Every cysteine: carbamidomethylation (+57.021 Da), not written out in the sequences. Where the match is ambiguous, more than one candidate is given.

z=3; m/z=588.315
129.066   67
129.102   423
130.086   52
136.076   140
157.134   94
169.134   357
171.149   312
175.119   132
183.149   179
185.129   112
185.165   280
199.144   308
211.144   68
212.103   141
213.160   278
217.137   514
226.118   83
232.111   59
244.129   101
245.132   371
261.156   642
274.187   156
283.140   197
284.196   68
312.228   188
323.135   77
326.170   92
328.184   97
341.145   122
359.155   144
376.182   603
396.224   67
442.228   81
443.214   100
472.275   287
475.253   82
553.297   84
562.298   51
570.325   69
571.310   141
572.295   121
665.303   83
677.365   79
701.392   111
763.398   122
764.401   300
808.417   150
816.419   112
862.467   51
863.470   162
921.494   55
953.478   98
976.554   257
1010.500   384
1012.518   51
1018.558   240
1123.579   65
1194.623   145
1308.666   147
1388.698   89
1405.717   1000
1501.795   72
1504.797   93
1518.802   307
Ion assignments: {"175.119": "y1", "274.187": "y2", "701.392": "y6", "816.419": "y7", "953.478": "y8", "1010.500": "y9", "1123.579": "y10", "562.298": "y10 2+", "1194.623": "y11", "1308.666": "y12", "1405.717": "y13", "1518.802": "y14", "245.132": "b2", "570.325": "y5-NH3", "1388.698": "y13-NH3", "217.137": "a2", "283.140": "int PNA", "396.224": "int LPNA"}
Rank 1: IMLPNALGHDNLAEVR (99%)
Mods: none
Monoisotopic mass: 1761.9196 Da
Matched intensity: 34%
Cleavages seen: 11 of 15

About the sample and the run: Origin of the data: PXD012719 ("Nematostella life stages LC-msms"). Biological source: Nematostella vectensis. Cleaved with trypsin. Measurements were performed with Q Exactive as the instrument. Fragment peaks have been charge-reduced to 1+ wherever their charge could be determined.